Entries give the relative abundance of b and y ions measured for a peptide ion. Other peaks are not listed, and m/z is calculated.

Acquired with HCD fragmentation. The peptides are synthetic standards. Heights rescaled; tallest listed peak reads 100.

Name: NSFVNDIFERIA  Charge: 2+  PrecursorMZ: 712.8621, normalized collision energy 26
202.0822 30 b2
203.1390 3 y2
349.1506 79 b3
359.2401 17 y3
448.2191 18 b4
488.2827 18 y4
538.7904 2 y9(2+)
562.2620 2 b5
611.7962 11 b10(2+)
635.3511 56 y5
655.8406 1 y11(2+)
668.3383 2 b11(2+)
677.2889 6 b6
748.4352 25 y6
790.3730 3 b7
863.4622 26 y7
937.4414 1 b8
977.5051 100 y8
1066.4840 1 b9
1076.5735 57 y9
1222.5851 4 b10
1223.6418 23 y10
1310.6740 1 y11

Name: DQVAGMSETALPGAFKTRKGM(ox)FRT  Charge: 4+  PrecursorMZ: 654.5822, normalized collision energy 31
120.0655 6 y1
244.0928 85 b2
343.1612 22 b3
414.1983 6 b4
456.2476 1 y7(2+)
471.2198 2 b5
504.9417 19 y13(3+)
506.7715 1 y8(2+)
542.6364 3 y14(3+)
599.9979 3 y16(3+)
602.2603 2 b6
627.2919 1 y5
643.0121 3 y17(3+)
672.0228 9 y18(3+)
679.8717 1 y11(2+)
708.3824 6 y12(2+)
715.7029 3 y19(3+)
734.7101 10 y20(3+)
756.9088 100 y13(2+)
758.3892 25 y21(3+)
791.4120 8 y22(3+)
813.4509 21 y14(2+)
848.9694 22 y15(2+)
899.4933 27 y16(2+)
964.0145 9 y17(2+)
1007.5306 19 y18(2+)
1101.5615 4 y20(2+)

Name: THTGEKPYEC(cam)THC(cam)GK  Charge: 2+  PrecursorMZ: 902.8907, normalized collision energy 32
239.1139 100 b2
340.1616 24 b3
364.1649 45 y3
501.2238 17 y4
526.2256 36 b5
654.3206 25 b6
762.3022 18 y6
783.8374 39 y13(2+)
852.3669 24 y14(2+)
1151.4608 76 y9
1279.5558 14 y10
1465.6199 18 y12
1566.6675 32 y13

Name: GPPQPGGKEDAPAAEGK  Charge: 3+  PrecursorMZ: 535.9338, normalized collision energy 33
147.1128 12 y1
155.0815 22 b2
204.1343 36 y2
252.1343 4 b3
286.6556 24 y6(2+)
333.1768 10 y3
380.1928 55 b4
404.2140 11 y4
424.7167 5 b9(2+)
444.2089 3 y9(2+)
475.2511 7 y5
477.2456 2 b5
482.2302 14 b10(2+)
508.2564 2 y10(2+)
517.7487 7 b11(2+)
534.2671 3 b6
536.7671 8 y11(2+)
565.2778 4 y12(2+)
572.3038 53 y6
591.2885 9 b7
601.7936 6 b13(2+)
613.8042 100 y13(2+)
637.3122 7 b14(2+)
643.3409 21 y7
701.8335 3 b15(2+)
719.3835 6 b8
726.3599 17 y15(2+)
758.3679 18 y8
887.4105 16 y9
1034.4901 7 b11
1226.6012 15 y13

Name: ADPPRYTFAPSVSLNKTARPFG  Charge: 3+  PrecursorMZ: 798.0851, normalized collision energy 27
187.0713 13 b2
320.1605 30 y3
388.7243 9 y7(2+)
445.7458 22 y8(2+)
476.2616 10 y4
502.2878 23 y9(2+)
510.2509 13 b9(2+)
545.8038 44 y10(2+)
547.2987 25 y5
558.7773 17 b10(2+)
595.3380 14 y11(2+)
648.3464 100 y6
651.8275 7 b12(2+)
687.3804 75 y13(2+)
695.3435 10 b13(2+)
700.3413 6 b6
776.4413 44 y7
890.4843 93 y8
923.4783 6 b17(2+)
948.4574 13 b8
1003.5684 30 y9
1019.4945 47 b9
1037.0475 6 b19(2+)
1055.0657 6 y19(2+)
1090.6003 66 y10
1189.6688 9 y11
1203.5793 14 b11
1276.7008 15 y12
1302.6477 6 b12
1373.7535 11 y13

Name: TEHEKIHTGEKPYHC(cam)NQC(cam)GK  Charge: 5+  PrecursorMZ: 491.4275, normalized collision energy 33
147.1128 15 y1
204.1343 45 y2
231.0975 42 b2
364.1649 71 y3
368.1565 26 b3
383.6522 14 y6(2+)
388.4955 27 y9(3+)
438.2221 19 b7(2+)
452.1816 38 y7(2+)
463.2370 12 b12(3+)
474.2081 17 y11(3+)
492.2235 44 y4
493.2152 12 y12(3+)
497.1991 16 b4
526.8978 19 y13(3+)
533.7133 20 y8(2+)
563.2778 31 b14(3+)
572.5841 15 y14(3+)
581.7780 22 b10(2+)
582.2397 100 y9(2+)
606.2664 35 y5
610.2787 13 y15(3+)
625.2940 18 b5
645.8255 17 b11(2+)
654.6356 33 b16(3+)
695.9913 13 y17(3+)
697.3218 25 b17(3+)
739.3192 14 y12(2+)
766.2971 49 y6
789.8430 25 y13(2+)
903.3560 23 y7

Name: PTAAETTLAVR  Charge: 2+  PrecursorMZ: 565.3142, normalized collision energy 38
175.1190 26 y1
199.1077 32 b2
270.1448 19 b3
274.1874 4 y2
341.1819 6 b4
345.2245 8 y3
458.3085 11 y4
470.2245 1 b5
559.3562 18 y5
660.4039 50 y6
789.4465 48 y7
860.4836 60 y8
931.5208 100 y9
1032.5684 75 y10

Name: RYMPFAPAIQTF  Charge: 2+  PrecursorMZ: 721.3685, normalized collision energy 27
166.0863 50 y1
267.1339 45 y2
395.1925 13 y3
432.2153 16 b7(2+)
451.2122 18 b3
467.7338 18 b8(2+)
524.2759 6 b9(2+)
638.8290 21 b11(2+)
676.3665 29 y6
695.3334 15 b5
747.4036 7 y7
766.3705 100 b6
934.4604 60 b8
1047.5444 77 b9
1175.6030 56 b10

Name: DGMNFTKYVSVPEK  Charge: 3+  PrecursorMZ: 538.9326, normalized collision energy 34
147.1128 50 y1
173.0557 8 b2
187.1077 26 y3(2+)
276.1554 7 y2
304.0962 3 b3
329.6921 1 y6(2+)
373.2082 100 y3
418.1391 2 b4
472.2766 7 y4
475.2713 7 y8(2+)
525.7951 5 y9(2+)
559.3086 27 y5
565.2075 3 b5
599.3293 6 y10(2+)
656.3508 17 y11(2+)
658.3770 10 y6
666.2552 3 b6
721.8710 5 y12(2+)
750.3818 4 y13(2+)
794.3502 2 b7
821.4404 10 y7
949.5353 3 y8
957.4135 6 b8
1050.5830 2 y9

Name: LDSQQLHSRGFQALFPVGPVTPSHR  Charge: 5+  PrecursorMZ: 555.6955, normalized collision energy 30
175.1190 9 y1
229.1183 12 b2
248.6350 20 y4(2+)
299.1588 7 y5(2+)
312.1779 3 y2
349.5296 3 y10(3+)
397.2194 24 y7(2+)
399.2099 9 y3
425.7301 24 y8(2+)
466.5689 3 b12(3+)
475.2643 3 y9(2+)
490.2479 10 b13(3+)
496.2627 95 y4
523.7907 24 y10(2+)
527.9426 3 b14(3+)
576.9654 3 b15(3+)
597.3104 54 y5
609.3163 3 b16(3+)
635.3204 4 b11(2+)
661.3463 2 b18(3+)
685.3515 3 b6
696.3787 18 y6
697.3729 6 y19(3+)
699.3497 19 b12(2+)
734.8682 100 b13(2+)
791.4102 71 b14(2+)
793.4315 16 y7
820.4400 3 y22(3+)
849.4507 3 y23(3+)
850.4530 37 y8
864.9445 48 b15(2+)
949.5214 6 y9
991.5157 5 b18(2+)
1046.5741 3 y10